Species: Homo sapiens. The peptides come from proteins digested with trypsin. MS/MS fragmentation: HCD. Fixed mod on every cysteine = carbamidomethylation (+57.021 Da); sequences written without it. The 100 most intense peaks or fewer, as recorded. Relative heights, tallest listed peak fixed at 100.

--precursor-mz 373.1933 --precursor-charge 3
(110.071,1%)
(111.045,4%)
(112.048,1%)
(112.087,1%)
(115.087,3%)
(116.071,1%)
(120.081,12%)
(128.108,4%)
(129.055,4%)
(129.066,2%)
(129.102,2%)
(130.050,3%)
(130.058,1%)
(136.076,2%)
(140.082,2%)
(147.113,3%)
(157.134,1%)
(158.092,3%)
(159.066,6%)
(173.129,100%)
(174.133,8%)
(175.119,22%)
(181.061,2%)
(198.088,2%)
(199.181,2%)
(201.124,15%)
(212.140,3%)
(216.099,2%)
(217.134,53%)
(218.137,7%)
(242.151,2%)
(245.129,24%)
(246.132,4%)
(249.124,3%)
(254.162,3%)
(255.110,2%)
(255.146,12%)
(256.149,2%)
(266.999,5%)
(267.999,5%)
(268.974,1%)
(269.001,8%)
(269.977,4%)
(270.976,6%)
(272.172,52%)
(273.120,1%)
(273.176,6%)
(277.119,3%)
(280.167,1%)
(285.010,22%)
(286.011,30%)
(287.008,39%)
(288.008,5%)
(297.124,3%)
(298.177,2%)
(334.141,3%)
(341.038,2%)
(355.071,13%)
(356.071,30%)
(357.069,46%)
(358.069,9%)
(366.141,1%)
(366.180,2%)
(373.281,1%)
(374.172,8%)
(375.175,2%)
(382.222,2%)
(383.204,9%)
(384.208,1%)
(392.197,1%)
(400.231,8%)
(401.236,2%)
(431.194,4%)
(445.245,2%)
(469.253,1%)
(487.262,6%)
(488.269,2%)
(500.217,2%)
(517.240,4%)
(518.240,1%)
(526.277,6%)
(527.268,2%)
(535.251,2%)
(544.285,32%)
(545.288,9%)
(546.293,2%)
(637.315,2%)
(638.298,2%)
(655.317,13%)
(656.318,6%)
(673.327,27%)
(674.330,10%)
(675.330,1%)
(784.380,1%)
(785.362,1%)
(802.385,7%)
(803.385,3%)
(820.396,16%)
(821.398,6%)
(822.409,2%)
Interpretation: SLPFEGSQPR
Est. probability: 0.99
Other candidates: nothing close
Mods: none
Theoretical neutral mass: 1116.5564 Da
Precursor mass error: +1.5 ppm
Share of listed intensity explained: 64%
Bonds covered: 8 of 9
Source protein: Ferredoxin-fold anticodon-binding domain-containing protein 1 (FDXACB1, Q9BRP7)
Organism: Homo sapiens
Stretches of unproven order: S1-L2
Peak annotations: 173.129: a2 | 217.134: internal-PF-CO | 272.172: y2 | 544.285: y5 | 673.327: y6 | 245.129: internal-PF | 175.119: y1 | 820.396: y7 | 201.124: b2 | 655.317: y6-H2O | 255.146: y2-NH3 | 120.081: imm(F) | 674.330: y6 13C | 545.288: y5 13C | 383.204: y3-NH3 | 374.172: internal-PFE | 174.133: a2 13C | 400.231: y3 | 802.385: y7-H2O | 218.137: internal-PF-CO 13C | 821.398: y7 13C | 487.262: y4 | 526.277: y5-H2O | 656.318: y6-H2O 13C | 273.176: y2 13C | 246.132: internal-PF 13C | 431.194: internal-PFEG | 158.092: y1-NH3 | 277.119: internal-FE | 254.162: y2-H2O | 249.124: internal-FE-CO | 803.385: y7-H2O 13C | 334.141: internal-FEG | 298.177: b3 | 375.175: internal-PFE 13C | 255.110: internal-GSQ-H2O | 382.222: y3-H2O | 256.149: y2-NH3 13C | 198.088: internal-SQ-H2O | 488.269: y4 13C | 216.099: internal-SQ | 445.245: b4 | 546.293: y5 13C2 | 401.236: y3 13C | 273.120: internal-GSQ | 112.087: imm(R-NH3) | 469.253: y4-H2O | 280.167: b3-H2O | 675.330: y6 13C2 | 384.208: y3-NH3 13C